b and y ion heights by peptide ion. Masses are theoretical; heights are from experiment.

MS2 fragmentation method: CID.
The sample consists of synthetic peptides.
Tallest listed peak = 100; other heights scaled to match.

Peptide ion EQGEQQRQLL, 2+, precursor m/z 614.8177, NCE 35
245.19[12] <y2>
258.11[3] <b2>
315.13[12] <b3>
373.24[6] <y3>
428.70[19] <b7^2>
444.17[3] <b4>
457.76[6] <y7^2>
486.27[12] <y8^2>
492.73[10] <b8^2>
529.35[22] <y4>
549.27[100] <b9^2>
550.30[68] <y9^2>
572.23[4] <b5>
657.40[18] <y5>
700.29[1] <b6>
785.46[10] <y6>
856.39[3] <b7>
914.51[3] <y7>
971.53[17] <y8>
984.45[7] <b8>

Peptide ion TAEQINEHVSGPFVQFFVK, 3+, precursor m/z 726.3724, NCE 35
246.18[1] <y2>
302.13[5] <b3>
384.23[1] <y6^2>
393.25[2] <y3>
430.19[5] <b4>
462.21[3] <b8^2>
506.29[26] <y8^2>
511.75[5] <b9^2>
534.80[13] <y9^2>
540.32[8] <y4>
543.28[7] <b5>
555.26[6] <b10^2>
578.31[5] <y10^2>
583.78[5] <b11^2>
627.85[4] <y11^2>
632.30[2] <b12^2>
657.32[3] <b6>
668.38[21] <y5>
696.38[11] <y12^2>
705.84[4] <b13^2>
755.37[4] <b14^2>
760.90[6] <y13^2>
767.45[9] <y6>
786.36[1] <b7>
817.92[45] <y14^2>
819.40[19] <b15^2>
874.46[36] <y15^2>
892.93[2] <b16^2>
914.51[4] <y7>
923.42[3] <b8>
938.49[48] <y16^2>
966.47[3] <b17^2>
1003.01[100] <y17^2>
1011.57[11] <y8>
1016.00[7] <b18^2>
1022.49[3] <b9>
1038.53[3] <y18^2>
1068.59[12] <y9>
1109.52[6] <b10>
1155.62[13] <y10>
1166.54[8] <b11>

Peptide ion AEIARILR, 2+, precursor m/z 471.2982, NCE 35
175.12[20] <y1>
201.09[13] <b2>
271.16[2] <b5^2>
288.20[5] <y2>
314.17[4] <b3>
314.72[4] <y5^2>
371.26[100] <y6^2>
385.21[1] <b4>
401.29[9] <y3>
435.78[3] <y7^2>
541.31[7] <b5>
628.43[2] <y5>
654.39[6] <b6>
741.51[1] <y6>
767.48[26] <b7>

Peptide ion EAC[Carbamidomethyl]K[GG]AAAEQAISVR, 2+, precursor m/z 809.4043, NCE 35
274.19[5] <y2>
361.22[100] <y3>
437.24[2] <y8^2>
473.21[1] <b8^2>
474.30[42] <y4>
545.34[49] <y5>
603.26[8] <b4>
629.30[12] <b11^2>
673.40[51] <y6>
674.29[23] <b5>
709.36[66] <y12^2>
722.35[2] <b13^2>
745.33[50] <b6>
802.44[43] <y7>
816.37[3] <b7>
873.48[89] <y8>
944.52[96] <y9>
945.41[34] <b8>
1015.55[72] <y10>
1073.47[9] <b9>
1144.51[10] <b10>
1257.69[65] <y11>
1344.62[6] <b12>
1443.69[12] <b13>

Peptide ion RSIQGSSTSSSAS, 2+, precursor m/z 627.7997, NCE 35
244.14[1] <b2>
264.12[4] <y3>
315.17[2] <b6^2>
351.15[2] <y4>
357.22[9] <b3>
438.18[7] <y5>
452.73[2] <b9^2>
485.28[27] <b4>
496.24[4] <b10^2>
539.23[6] <y6>
539.76[25] <b11^2>
542.30[5] <b5>
575.28[100] <b12^2>
713.29[2] <y8>
716.37[9] <b7>
770.32[19] <y9>
817.42[21] <b8>
898.37[9] <y10>
904.45[19] <b9>
991.48[19] <b10>
1078.51[19] <b11>

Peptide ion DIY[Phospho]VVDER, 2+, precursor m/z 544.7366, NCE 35
175.12[4] <y1>
229.12[16] <b2>
304.16[28] <y2>
419.19[26] <y3>
430.68[3] <y6^2>
472.15[30] <b3>
487.22[8] <y7^2>
518.26[82] <y4>
571.22[18] <b4>
617.33[32] <y5>
670.28[13] <b5>
785.31[14] <b6>
860.35[100] <y6>
914.35[2] <b7>

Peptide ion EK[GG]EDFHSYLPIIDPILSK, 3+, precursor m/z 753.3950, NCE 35
347.23[2] <y3>
372.19[2] <b2>
494.21[1] <b7^2>
498.31[91] <y9^2>
501.23[2] <b3>
554.85[12] <y10^2>
557.37[29] <y5>
575.74[6] <b8^2>
616.26[6] <b4>
632.29[77] <b9^2>
672.39[23] <y6>
679.90[1] <y12^2>
680.81[3] <b10^2>
737.35[5] <b11^2>
763.33[3] <b5>
785.48[32] <y7>
793.90[4] <b12^2>
821.96[8] <y14^2>
851.41[6] <b13^2>
879.48[2] <y15^2>
898.56[8] <y8>
899.94[4] <b14^2>
900.38[2] <b6>
944.00[5] <y16^2>
956.48[2] <b15^2>
995.61[100] <y9>
1065.07[1] <y17^2>
1108.70[6] <y10>
1150.48[3] <b8>
1263.56[14] <b9>
1271.76[2] <y11>
1358.79[2] <y12>

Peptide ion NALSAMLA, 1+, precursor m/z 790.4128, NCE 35
299.17[3] <b3>
386.20[3] <b4>
405.22[1] <y4>
457.24[13] <b5>
492.25[7] <y5>
588.28[68] <b6>
605.33[7] <y6>
676.37[3] <y7>
701.37[100] <b7>

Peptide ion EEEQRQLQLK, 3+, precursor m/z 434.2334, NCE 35
147.11[6] <y1>
194.63[4] <y3^2>
251.17[1] <y4^2>
259.09[2] <b2>
260.20[11] <y2>
315.20[4] <y5^2>
336.65[9] <b5^2>
388.26[36] <y3>
393.25[100] <y6^2>
457.22[58] <b7^2>
501.34[30] <y4>
521.80[41] <y8^2>
629.40[17] <y5>

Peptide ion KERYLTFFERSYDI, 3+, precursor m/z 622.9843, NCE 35
247.13[6] <y2>
327.17[1] <y5^2>
345.70[2] <b5^2>
396.22[5] <b6^2>
410.19[1] <y3>
465.22[6] <y7^2>
469.76[19] <b7^2>
497.22[2] <y4>
538.76[5] <y8^2>
543.29[17] <b8^2>
577.31[8] <b4>
589.28[2] <y9^2>
607.81[9] <b9^2>
653.33[8] <y5>
685.86[9] <b10^2>
690.39[4] <b5>
727.35[1] <y11^2>
729.38[5] <b11^2>
782.37[20] <y6>
791.44[3] <b6>
805.40[8] <y12^2>
810.91[46] <b12^2>
868.43[100] <b13^2>
869.93[34] <y13^2>
929.44[24] <y7>
938.51[5] <b7>
1076.50[6] <y8>
1177.55[2] <y9>

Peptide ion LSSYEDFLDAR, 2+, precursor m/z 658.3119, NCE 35
201.12[13] <b2>
246.16[30] <y2>
288.16[4] <b3>
361.18[28] <y3>
433.21[28] <y7^2>
451.22[4] <b4>
474.27[32] <y4>
514.74[5] <y8^2>
558.25[28] <y9^2>
580.26[15] <b5>
601.77[16] <y10^2>
621.34[32] <y5>
695.29[10] <b6>
736.36[100] <y6>
842.36[16] <b7>
865.41[71] <y7>
955.44[13] <b8>
1028.47[28] <y8>
1070.47[26] <b9>
1115.50[66] <y9>
1141.50[4] <b10>
1202.53[12] <y10>